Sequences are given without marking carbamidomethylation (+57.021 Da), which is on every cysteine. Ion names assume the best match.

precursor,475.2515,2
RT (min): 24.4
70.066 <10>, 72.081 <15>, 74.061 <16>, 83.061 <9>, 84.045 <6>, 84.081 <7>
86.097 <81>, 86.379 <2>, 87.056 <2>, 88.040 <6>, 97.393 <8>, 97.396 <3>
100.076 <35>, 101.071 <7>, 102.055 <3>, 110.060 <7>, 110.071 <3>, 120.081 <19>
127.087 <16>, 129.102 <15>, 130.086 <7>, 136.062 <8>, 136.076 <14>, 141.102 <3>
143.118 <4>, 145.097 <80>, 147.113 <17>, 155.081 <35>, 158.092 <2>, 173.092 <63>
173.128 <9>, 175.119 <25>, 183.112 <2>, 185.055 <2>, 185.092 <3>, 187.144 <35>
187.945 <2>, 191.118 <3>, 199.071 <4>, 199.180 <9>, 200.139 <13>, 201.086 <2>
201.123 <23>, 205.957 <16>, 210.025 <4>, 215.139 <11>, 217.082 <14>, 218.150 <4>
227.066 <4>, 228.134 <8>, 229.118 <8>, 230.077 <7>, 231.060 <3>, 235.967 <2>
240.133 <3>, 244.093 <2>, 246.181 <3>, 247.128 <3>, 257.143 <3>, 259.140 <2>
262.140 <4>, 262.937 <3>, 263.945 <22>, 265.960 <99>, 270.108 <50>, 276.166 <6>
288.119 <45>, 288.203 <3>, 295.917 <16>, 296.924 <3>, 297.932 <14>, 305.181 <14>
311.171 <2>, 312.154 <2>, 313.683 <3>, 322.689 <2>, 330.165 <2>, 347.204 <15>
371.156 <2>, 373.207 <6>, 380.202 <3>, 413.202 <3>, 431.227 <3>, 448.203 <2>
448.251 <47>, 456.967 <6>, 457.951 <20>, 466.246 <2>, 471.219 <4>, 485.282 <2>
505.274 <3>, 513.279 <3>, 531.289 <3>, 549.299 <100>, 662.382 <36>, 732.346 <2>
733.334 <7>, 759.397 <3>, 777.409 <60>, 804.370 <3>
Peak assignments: 549.30 = y5; 86.10 = imm. L/I; 145.10 = a2; 173.09 = b2; 777.41 = y7; 270.11 = b3-H2O; 448.25 = y4; 288.12 = b3; 662.38 = y6; 187.14 = int. LT-CO; 155.08 = b2-H2O; 175.12 = y1; 201.12 = int. DL-CO; 74.06 = imm. T; 347.20 = y3; 217.08 = int. TD; 215.14 = int. LT; 229.12 = int. DL; 88.04 = imm. D; 276.17 = y2; 199.07 = int. TD-H2O; 380.20 = y7-H2O++; 531.29 = y5-H2O; 759.40 = y7-H2O; 431.23 = y4-NH3; 312.15 = int. TDL-H2O; 330.17 = int. TDL; 259.14 = y2-NH3; 158.09 = y1-NH3; 322.69 = y6-H2O++; 466.25 = p-H2O++
Matches: {"ATDLTTATR": 0.99}
Monoisotopic mass: 948.4876 Da | Mass error: +0.9 ppm | Matched intensity: 58% | Backbone bonds with an ion: 7 of 8 | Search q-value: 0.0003 | Source protein: Calponin-homology (CH) domain-containing protein (PLOB_00033707, A0ABN8P0T3) | Residues: 1451-1459 | Protein's organism: Porites lobata | Neutral mass: 948.488 Da | Order not fixed by the main ion series: A1-T2

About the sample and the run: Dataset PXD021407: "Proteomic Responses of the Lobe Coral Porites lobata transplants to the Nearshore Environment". The sample is from Porites lobata. Experimental condition: material: coral fragment; extract: host S9 post-mitochondrial protein fraction, tryptic digest. The digest was prepared with trypsin. Acquisition: HCD on Q Exactive.